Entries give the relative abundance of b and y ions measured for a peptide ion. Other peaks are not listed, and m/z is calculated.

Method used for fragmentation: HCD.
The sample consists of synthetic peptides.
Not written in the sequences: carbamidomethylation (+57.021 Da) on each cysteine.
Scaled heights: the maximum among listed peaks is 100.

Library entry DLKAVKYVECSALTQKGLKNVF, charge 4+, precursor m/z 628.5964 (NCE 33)
BEGIN PEAKS
m/z:166.086; intensity:100; ann:y1
m/z:229.118; intensity:41; ann:b2
m/z:265.155; intensity:29; ann:y2
m/z:328.211; intensity:2; ann:b6²⁺
m/z:339.203; intensity:9; ann:y6²⁺
m/z:357.213; intensity:16; ann:b3
m/z:379.198; intensity:5; ann:y3
m/z:403.250; intensity:10; ann:y7²⁺
m/z:409.742; intensity:19; ann:b7²⁺
m/z:428.250; intensity:53; ann:b4
m/z:459.276; intensity:16; ann:b8²⁺
m/z:489.266; intensity:3; ann:y13³⁺
m/z:507.293; intensity:21; ann:y4
m/z:517.803; intensity:11; ann:y9²⁺
m/z:523.798; intensity:11; ann:b9²⁺
m/z:526.945; intensity:5; ann:b14³⁺
m/z:527.319; intensity:61; ann:b5
m/z:574.345; intensity:7; ann:y10²⁺
m/z:603.813; intensity:8; ann:b10²⁺
m/z:609.864; intensity:3; ann:y11²⁺
m/z:619.657; intensity:4; ann:y16³⁺
m/z:631.336; intensity:10; ann:b17³⁺
m/z:647.329; intensity:14; ann:b11²⁺
m/z:653.380; intensity:16; ann:y12²⁺
m/z:655.414; intensity:11; ann:b6
m/z:662.356; intensity:13; ann:y17³⁺
m/z:669.031; intensity:3; ann:b18³⁺
m/z:677.398; intensity:34; ann:y6
m/z:682.848; intensity:20; ann:b12²⁺
m/z:695.378; intensity:6; ann:y18³⁺
m/z:711.729; intensity:11; ann:b19³⁺
m/z:719.057; intensity:20; ann:y19³⁺
m/z:733.395; intensity:16; ann:y13²⁺
m/z:739.390; intensity:9; ann:b13²⁺
m/z:749.744; intensity:20; ann:b20³⁺
m/z:761.756; intensity:14; ann:y20³⁺
m/z:789.913; intensity:9; ann:b14²⁺
m/z:797.917; intensity:18; ann:y14²⁺
m/z:799.451; intensity:4; ann:y21³⁺
m/z:805.493; intensity:22; ann:y7
m/z:818.477; intensity:14; ann:b7
m/z:847.451; intensity:10; ann:y15²⁺
m/z:917.545; intensity:7; ann:b8
m/z:928.982; intensity:10; ann:y16²⁺
m/z:933.552; intensity:5; ann:y8
m/z:946.501; intensity:6; ann:b17²⁺
m/z:993.030; intensity:4; ann:y17²⁺
m/z:1003.043; intensity:6; ann:b18²⁺
m/z:1034.599; intensity:10; ann:y9
m/z:1046.588; intensity:4; ann:b9
m/z:1147.683; intensity:3; ann:y10
END PEAKS

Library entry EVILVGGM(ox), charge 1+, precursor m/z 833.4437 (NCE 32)
BEGIN PEAKS
m/z:166.053; intensity:17; ann:y1
m/z:223.075; intensity:21; ann:y2
m/z:229.118; intensity:46; ann:b2
m/z:280.096; intensity:39; ann:y3
m/z:342.202; intensity:100; ann:b3
m/z:379.165; intensity:39; ann:y4
m/z:455.286; intensity:46; ann:b4
m/z:492.249; intensity:16; ann:y5
m/z:554.355; intensity:4; ann:b5
m/z:605.333; intensity:3; ann:y6
m/z:611.376; intensity:1; ann:b6
END PEAKS

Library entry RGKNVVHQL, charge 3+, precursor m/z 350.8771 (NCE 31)
BEGIN PEAKS
m/z:132.102; intensity:34; ann:y1
m/z:199.113; intensity:5; ann:y3²⁺
m/z:214.130; intensity:56; ann:b2
m/z:228.638; intensity:19; ann:b4²⁺
m/z:260.160; intensity:16; ann:y2
m/z:278.172; intensity:10; ann:b5²⁺
m/z:342.225; intensity:80; ann:b3
m/z:396.235; intensity:100; ann:b7²⁺
m/z:397.219; intensity:48; ann:y3
m/z:456.268; intensity:58; ann:b4
m/z:460.265; intensity:5; ann:b8²⁺
m/z:496.288; intensity:25; ann:y4
m/z:555.336; intensity:30; ann:b5
m/z:595.356; intensity:8; ann:y5
m/z:654.405; intensity:38; ann:b6
m/z:791.464; intensity:6; ann:b7
END PEAKS

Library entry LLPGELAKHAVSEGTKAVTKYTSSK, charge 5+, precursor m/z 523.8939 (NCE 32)
BEGIN PEAKS
m/z:147.113; intensity:41; ann:y1
m/z:227.175; intensity:94; ann:b2
m/z:234.145; intensity:18; ann:y2
m/z:321.177; intensity:24; ann:y3
m/z:406.240; intensity:12; ann:b12³⁺
m/z:422.225; intensity:41; ann:y4
m/z:424.238; intensity:18; ann:y12³⁺
m/z:457.253; intensity:6; ann:y8²⁺
m/z:492.772; intensity:35; ann:y9²⁺
m/z:496.263; intensity:29; ann:y14³⁺
m/z:552.965; intensity:18; ann:y16³⁺
m/z:556.819; intensity:18; ann:y10²⁺
m/z:585.288; intensity:53; ann:y5
m/z:598.651; intensity:41; ann:y17³⁺
m/z:607.343; intensity:12; ann:y11²⁺
m/z:635.854; intensity:29; ann:y12²⁺
m/z:641.350; intensity:24; ann:y18³⁺
m/z:665.029; intensity:12; ann:y19³⁺
m/z:702.723; intensity:24; ann:y20³⁺
m/z:713.383; intensity:24; ann:y6
m/z:743.891; intensity:94; ann:y14²⁺
m/z:745.737; intensity:24; ann:y21³⁺
m/z:764.745; intensity:100; ann:y22³⁺
m/z:793.425; intensity:65; ann:y15²⁺
m/z:814.430; intensity:53; ann:y7
m/z:828.944; intensity:71; ann:y16²⁺
m/z:897.473; intensity:24; ann:y17²⁺
m/z:913.499; intensity:35; ann:y8
m/z:984.536; intensity:35; ann:y9
END PEAKS

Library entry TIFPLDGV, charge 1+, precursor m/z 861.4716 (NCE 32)
BEGIN PEAKS
m/z:215.139; intensity:18; ann:b2
m/z:290.135; intensity:7; ann:y3
m/z:362.207; intensity:4; ann:b3
m/z:403.219; intensity:6; ann:y4
m/z:459.260; intensity:5; ann:b4
m/z:500.271; intensity:100; ann:y5
m/z:647.340; intensity:36; ann:y6
END PEAKS

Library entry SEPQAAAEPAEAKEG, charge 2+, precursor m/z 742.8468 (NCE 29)
BEGIN PEAKS
m/z:217.082; intensity:6; ann:b2
m/z:333.177; intensity:8; ann:y3
m/z:404.214; intensity:8; ann:y4
m/z:442.193; intensity:2; ann:b4
m/z:513.230; intensity:5; ann:b5
m/z:533.257; intensity:2; ann:y5
m/z:584.267; intensity:3; ann:b6
m/z:586.283; intensity:2; ann:y12²⁺
m/z:634.810; intensity:100; ann:y13²⁺
m/z:655.305; intensity:3; ann:b7
m/z:701.346; intensity:28; ann:y7
m/z:784.347; intensity:3; ann:b8
m/z:830.389; intensity:7; ann:y8
m/z:901.426; intensity:13; ann:y9
m/z:972.463; intensity:15; ann:y10
m/z:1043.500; intensity:22; ann:y11
m/z:1171.559; intensity:3; ann:y12
m/z:1268.612; intensity:8; ann:y13
END PEAKS

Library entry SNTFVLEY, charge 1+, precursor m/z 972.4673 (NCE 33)
BEGIN PEAKS
m/z:202.082; intensity:43; ann:b2
m/z:303.130; intensity:100; ann:b3
m/z:311.124; intensity:9; ann:y2
m/z:424.208; intensity:6; ann:y3
m/z:450.198; intensity:57; ann:b4
m/z:549.267; intensity:41; ann:b5
m/z:662.351; intensity:9; ann:b6
m/z:791.393; intensity:3; ann:b7
END PEAKS

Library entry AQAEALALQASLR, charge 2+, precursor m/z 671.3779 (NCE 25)
BEGIN PEAKS
m/z:175.119; intensity:6; ann:y1
m/z:200.103; intensity:72; ann:b2
m/z:271.140; intensity:31; ann:b3
m/z:288.203; intensity:7; ann:y2
m/z:375.235; intensity:18; ann:y3
m/z:400.183; intensity:18; ann:b4
m/z:446.272; intensity:25; ann:y4
m/z:471.220; intensity:19; ann:b5
m/z:471.790; intensity:1; ann:y9²⁺
m/z:571.830; intensity:5; ann:y11²⁺
m/z:574.331; intensity:38; ann:y5
m/z:584.304; intensity:24; ann:b6
m/z:635.859; intensity:4; ann:y12²⁺
m/z:655.341; intensity:20; ann:b7
m/z:687.415; intensity:62; ann:y6
m/z:758.452; intensity:100; ann:y7
m/z:768.425; intensity:12; ann:b8
m/z:871.536; intensity:63; ann:y8
m/z:896.484; intensity:5; ann:b9
m/z:942.573; intensity:59; ann:y9
m/z:967.521; intensity:5; ann:b10
m/z:1054.553; intensity:2; ann:b11
m/z:1071.616; intensity:43; ann:y10
m/z:1142.653; intensity:97; ann:y11
END PEAKS

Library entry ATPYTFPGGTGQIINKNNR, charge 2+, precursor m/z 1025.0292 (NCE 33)
BEGIN PEAKS
m/z:173.092; intensity:2; ann:b2
m/z:175.119; intensity:2; ann:y1
m/z:403.205; intensity:6; ann:y3
m/z:433.208; intensity:3; ann:b4
m/z:531.300; intensity:6; ann:y4
m/z:534.256; intensity:3; ann:b5
m/z:607.834; intensity:1; ann:y11²⁺
m/z:636.344; intensity:5; ann:y12²⁺
m/z:681.324; intensity:3; ann:b6
m/z:684.871; intensity:53; ann:y13²⁺
m/z:758.427; intensity:26; ann:y6
m/z:808.929; intensity:6; ann:y15²⁺
m/z:871.511; intensity:7; ann:y7
m/z:938.987; intensity:36; ann:y17²⁺
m/z:993.468; intensity:2; ann:b10
m/z:1056.591; intensity:9; ann:y9
m/z:1157.639; intensity:5; ann:y10
m/z:1214.660; intensity:6; ann:y11
m/z:1271.682; intensity:12; ann:y12
m/z:1368.734; intensity:100; ann:y13
m/z:1515.803; intensity:9; ann:y14
m/z:1616.850; intensity:2; ann:y15
END PEAKS

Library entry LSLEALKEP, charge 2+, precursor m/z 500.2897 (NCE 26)
BEGIN PEAKS
m/z:116.071; intensity:99; ann:y1
m/z:201.123; intensity:56; ann:b2
m/z:245.113; intensity:11; ann:y2
m/z:373.208; intensity:22; ann:y3
m/z:400.232; intensity:35; ann:y7²⁺
m/z:443.250; intensity:16; ann:b4
m/z:486.292; intensity:22; ann:y4
m/z:514.287; intensity:23; ann:b5
m/z:557.329; intensity:55; ann:y5
m/z:627.371; intensity:13; ann:b6
m/z:686.372; intensity:48; ann:y6
m/z:755.466; intensity:12; ann:b7
m/z:799.456; intensity:47; ann:y7
m/z:884.509; intensity:100; ann:b8
m/z:886.488; intensity:49; ann:y8
END PEAKS

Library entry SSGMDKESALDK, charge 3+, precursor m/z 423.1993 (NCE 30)
BEGIN PEAKS
m/z:147.113; intensity:48; ann:y1
m/z:175.071; intensity:40; ann:b2
m/z:232.093; intensity:4; ann:b3
m/z:262.140; intensity:59; ann:y2
m/z:375.224; intensity:22; ann:y3
m/z:395.719; intensity:13; ann:y7²⁺
m/z:446.261; intensity:15; ann:y4
m/z:453.232; intensity:25; ann:y8²⁺
m/z:518.753; intensity:19; ann:y9²⁺
m/z:533.293; intensity:33; ann:y5
m/z:547.263; intensity:100; ann:y10²⁺
m/z:590.779; intensity:56; ann:y11²⁺
m/z:606.255; intensity:2; ann:b6
m/z:662.336; intensity:37; ann:y6
m/z:735.298; intensity:4; ann:b7
m/z:790.430; intensity:20; ann:y7
m/z:905.457; intensity:31; ann:y8
END PEAKS

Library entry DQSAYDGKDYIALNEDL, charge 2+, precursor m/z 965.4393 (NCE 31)
BEGIN PEAKS
m/z:132.102; intensity:12; ann:y1
m/z:244.093; intensity:100; ann:b2
m/z:247.129; intensity:10; ann:y2
m/z:331.125; intensity:19; ann:b3
m/z:376.171; intensity:10; ann:y3
m/z:402.162; intensity:9; ann:b4
m/z:490.214; intensity:15; ann:y4
m/z:565.225; intensity:9; ann:b5
m/z:572.233; intensity:4; ann:b10²⁺
m/z:603.298; intensity:6; ann:y5
m/z:628.775; intensity:3; ann:b11²⁺
m/z:664.294; intensity:5; ann:b12²⁺
m/z:674.336; intensity:9; ann:y6
m/z:680.252; intensity:7; ann:b6
m/z:720.836; intensity:2; ann:b13²⁺
m/z:787.420; intensity:3; ann:y7
m/z:842.378; intensity:4; ann:b15²⁺
m/z:865.369; intensity:6; ann:b8
m/z:980.396; intensity:13; ann:b9
m/z:1143.459; intensity:23; ann:b10
m/z:1250.626; intensity:6; ann:y11
m/z:1256.543; intensity:23; ann:b11
m/z:1327.580; intensity:22; ann:b12
m/z:1365.653; intensity:5; ann:y12
m/z:1440.664; intensity:10; ann:b13
m/z:1528.717; intensity:4; ann:y13
END PEAKS

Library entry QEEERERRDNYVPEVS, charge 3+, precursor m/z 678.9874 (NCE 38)
BEGIN PEAKS
m/z:106.050; intensity:86; ann:y1
m/z:205.118; intensity:73; ann:y2
m/z:258.108; intensity:11; ann:b2
m/z:334.161; intensity:5; ann:y3
m/z:431.214; intensity:59; ann:y4
m/z:479.223; intensity:9; ann:b7²⁺
m/z:557.273; intensity:57; ann:b8²⁺
m/z:614.787; intensity:46; ann:b9²⁺
m/z:671.808; intensity:32; ann:b10²⁺
m/z:672.295; intensity:34; ann:b5
m/z:753.340; intensity:77; ann:b11²⁺
m/z:760.384; intensity:9; ann:y12²⁺
m/z:801.337; intensity:21; ann:b6
m/z:802.874; intensity:77; ann:b12²⁺
m/z:851.401; intensity:12; ann:b13²⁺
m/z:889.427; intensity:7; ann:y14²⁺
m/z:915.922; intensity:100; ann:b14²⁺
m/z:957.438; intensity:14; ann:b7
END PEAKS

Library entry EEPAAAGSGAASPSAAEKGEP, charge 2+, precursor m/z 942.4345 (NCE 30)
BEGIN PEAKS
m/z:259.092; intensity:42; ann:b2
m/z:356.145; intensity:9; ann:b3
m/z:427.182; intensity:19; ann:b4
m/z:498.219; intensity:52; ann:b5
m/z:569.257; intensity:27; ann:b6
m/z:626.278; intensity:13; ann:b7
m/z:630.309; intensity:21; ann:y6
m/z:701.346; intensity:14; ann:y7
m/z:713.310; intensity:16; ann:b8
m/z:813.392; intensity:100; ann:y19²⁺
m/z:841.369; intensity:12; ann:b10
m/z:1043.500; intensity:32; ann:y11
m/z:1114.537; intensity:14; ann:y12
m/z:1171.559; intensity:22; ann:y13
m/z:1258.591; intensity:17; ann:y14
m/z:1315.612; intensity:59; ann:y15
m/z:1386.650; intensity:57; ann:y16
m/z:1457.687; intensity:16; ann:y17
END PEAKS